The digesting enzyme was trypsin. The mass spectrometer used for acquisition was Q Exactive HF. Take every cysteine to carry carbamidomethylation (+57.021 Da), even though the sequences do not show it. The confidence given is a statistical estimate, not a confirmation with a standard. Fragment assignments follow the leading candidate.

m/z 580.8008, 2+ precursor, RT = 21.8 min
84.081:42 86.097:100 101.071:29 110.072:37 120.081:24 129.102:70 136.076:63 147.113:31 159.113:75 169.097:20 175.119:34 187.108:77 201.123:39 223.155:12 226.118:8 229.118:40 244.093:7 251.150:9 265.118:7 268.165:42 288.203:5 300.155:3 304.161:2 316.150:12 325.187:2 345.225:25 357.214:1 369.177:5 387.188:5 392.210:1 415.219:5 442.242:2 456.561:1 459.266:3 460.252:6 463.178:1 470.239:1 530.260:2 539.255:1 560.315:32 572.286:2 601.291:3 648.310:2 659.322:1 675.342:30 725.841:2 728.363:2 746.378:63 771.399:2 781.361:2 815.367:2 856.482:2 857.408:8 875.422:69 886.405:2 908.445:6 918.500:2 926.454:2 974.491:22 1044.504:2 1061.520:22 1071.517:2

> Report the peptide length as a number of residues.
11 residues.

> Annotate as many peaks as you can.
86.10 imm L/I | 159.11 a2 | 169.10 b2-H2O | 175.12 y1 | 187.11 b2 | 201.12 internal VE-CO | 229.12 internal VE | 268.17 b3-H2O | 288.20 y2 | 300.16 internal VEA | 316.15 internal SVE | 345.23 y3 | 387.19 internal SVEA | 415.22 b4 | 442.24 y4-NH3 | 459.27 y4 | 560.32 y5 | 572.29 p-NH3^2 | 675.34 y6 | 728.36 y7-H2O | 746.38 y7 | 857.41 y8-H2O | 875.42 y8 | 974.49 y9 | 1044.50 y10-NH3 | 1061.52 y10

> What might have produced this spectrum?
{"VSVEADTNGLR": "99%"}